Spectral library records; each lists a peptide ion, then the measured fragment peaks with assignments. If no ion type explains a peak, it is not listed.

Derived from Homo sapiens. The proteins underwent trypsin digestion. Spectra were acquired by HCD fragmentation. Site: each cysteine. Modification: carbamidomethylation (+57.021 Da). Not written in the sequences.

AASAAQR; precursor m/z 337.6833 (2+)
60.045: 10 (immonium S)
84.045: 23 (immonium Q-NH3)
101.072: 72 (immonium Q)
112.088: 15 (immonium R-NH3)
115.087: 100 (a2+)
143.082: 59 (b2+)
175.120: 57 (y1+)
212.103: 22 (b3-H2O+)
283.141: 8 (b4-H2O+)
303.179: 9 (y2+)
374.216: 38 (y3+)
445.253: 23 (y4+)
532.285: 74 (y5+)
Probability: 0.98